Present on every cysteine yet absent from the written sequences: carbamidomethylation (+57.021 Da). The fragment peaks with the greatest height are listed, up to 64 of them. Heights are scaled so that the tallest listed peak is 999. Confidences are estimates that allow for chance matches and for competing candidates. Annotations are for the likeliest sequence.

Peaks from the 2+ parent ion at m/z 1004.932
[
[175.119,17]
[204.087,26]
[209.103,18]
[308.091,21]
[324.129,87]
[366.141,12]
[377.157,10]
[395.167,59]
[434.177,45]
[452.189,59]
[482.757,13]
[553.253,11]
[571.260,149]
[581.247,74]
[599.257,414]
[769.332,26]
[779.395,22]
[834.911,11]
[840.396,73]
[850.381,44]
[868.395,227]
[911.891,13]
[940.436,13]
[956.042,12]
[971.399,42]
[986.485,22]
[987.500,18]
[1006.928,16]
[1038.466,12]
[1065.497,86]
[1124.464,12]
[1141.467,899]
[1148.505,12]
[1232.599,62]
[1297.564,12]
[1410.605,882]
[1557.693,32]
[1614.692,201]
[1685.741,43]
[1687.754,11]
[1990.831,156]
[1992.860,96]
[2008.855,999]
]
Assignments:
* 175.119 = y1
* 971.399 = y8
* 1141.467 = y10
* 1297.564 = y12
* 1410.605 = y13
* 1614.692 = y15
* 1685.741 = y16
* 911.891 = y17++
* 324.129 = b3
* 395.167 = b4
* 452.189 = b5
* 599.257 = b6
* 769.332 = b8
* 868.395 = b9
* 1038.466 = b11
* 377.157 = b4-H2O
* 434.177 = b5-H2O
* 581.247 = b6-H2O
* 850.381 = b9-H2O
* 571.260 = a6
* 840.396 = a9
* 2008.855 = precursor
* 209.103 = int(HA)
Suggested sequence: EGHAGFP[+15.9949]GVP[+15.9949]GP[+15.9949]P[+15.9949]GHSCER [moderate, 70%]

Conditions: Sampled organism(s): Homo sapiens. Sample details: material: kidney glomeruli (laser-microdissected, FFPE biopsy); clinical group: primary focal segmental glomerulosclerosis. Digestion: trypsin. Acquired on Q Exactive.